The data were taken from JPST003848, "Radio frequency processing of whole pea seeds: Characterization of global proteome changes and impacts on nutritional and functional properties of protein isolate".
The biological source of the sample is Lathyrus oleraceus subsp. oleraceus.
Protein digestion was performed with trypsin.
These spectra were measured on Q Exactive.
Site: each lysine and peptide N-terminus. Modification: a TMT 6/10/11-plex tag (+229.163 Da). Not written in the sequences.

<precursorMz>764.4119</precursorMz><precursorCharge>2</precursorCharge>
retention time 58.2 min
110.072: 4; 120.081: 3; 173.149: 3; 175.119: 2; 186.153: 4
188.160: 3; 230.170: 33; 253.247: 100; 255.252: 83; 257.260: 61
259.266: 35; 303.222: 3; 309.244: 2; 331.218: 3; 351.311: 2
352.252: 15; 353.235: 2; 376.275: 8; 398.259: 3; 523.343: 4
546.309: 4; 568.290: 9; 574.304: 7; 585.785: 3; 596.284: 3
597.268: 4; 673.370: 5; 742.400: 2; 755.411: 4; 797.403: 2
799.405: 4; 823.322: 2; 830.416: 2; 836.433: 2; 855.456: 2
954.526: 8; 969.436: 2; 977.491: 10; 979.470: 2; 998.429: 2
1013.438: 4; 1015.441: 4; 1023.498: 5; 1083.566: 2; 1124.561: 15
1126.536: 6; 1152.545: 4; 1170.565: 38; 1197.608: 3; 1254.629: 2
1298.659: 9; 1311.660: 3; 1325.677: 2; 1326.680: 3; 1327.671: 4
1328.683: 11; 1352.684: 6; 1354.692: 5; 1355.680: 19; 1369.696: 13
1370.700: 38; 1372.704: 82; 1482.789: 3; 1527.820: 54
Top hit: no peptide assigned